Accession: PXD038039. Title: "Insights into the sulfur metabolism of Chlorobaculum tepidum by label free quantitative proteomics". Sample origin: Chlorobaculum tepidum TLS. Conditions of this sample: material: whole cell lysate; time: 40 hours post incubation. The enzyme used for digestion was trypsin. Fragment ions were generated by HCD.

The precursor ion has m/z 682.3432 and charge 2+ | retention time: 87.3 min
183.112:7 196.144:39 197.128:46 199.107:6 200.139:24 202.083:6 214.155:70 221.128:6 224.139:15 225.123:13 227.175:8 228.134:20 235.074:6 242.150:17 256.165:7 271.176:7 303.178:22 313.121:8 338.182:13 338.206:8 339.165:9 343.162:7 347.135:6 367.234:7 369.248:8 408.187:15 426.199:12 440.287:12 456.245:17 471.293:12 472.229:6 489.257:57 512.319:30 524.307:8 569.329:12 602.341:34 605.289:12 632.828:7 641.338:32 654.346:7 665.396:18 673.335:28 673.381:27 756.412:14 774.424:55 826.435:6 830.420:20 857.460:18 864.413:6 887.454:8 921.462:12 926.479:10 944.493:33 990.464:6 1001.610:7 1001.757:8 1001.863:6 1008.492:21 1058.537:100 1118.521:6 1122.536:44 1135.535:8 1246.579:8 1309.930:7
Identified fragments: internal-IN-CO = 200.139, internal-NS = 202.083, a2+ = 214.155, b2-H2O+ = 224.139, b2-NH3+ = 225.123, internal-IN = 228.134, internal-SM[Oxidation] = 235.074, b2+ = 242.150, y2+ = 303.178, b3-H2O+ = 338.182, b3-NH3+ = 339.165, b4-NH3+ = 426.199, y3-NH3+ = 472.229, y3+ = 489.257, y4+ = 602.341, precursor-H2O++ = 673.335, y5+ = 673.381, y6-H2O+ = 756.412, y6+ = 774.424, y7-CH4SO+ = 857.460, y7+ = 921.462, y8-CH4SO+ = 944.493, y8+ = 1008.492, y9-CH4SO+ = 1058.537, y9+ = 1122.536
Interpretation: QINSM[Oxidation]TALWQR [high]
Molecular formula: C58H94N18O18S; Calculated mass: 1362.6714 Da; Mass error: +0.3 ppm; Explained intensity: 60%; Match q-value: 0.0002; Source protein: Chaperone protein HtpG (htpG, Q8KE61); Precursor neutral mass: 1362.672 Da; Order not shown by the fragments: Q1-I2, Q10-R11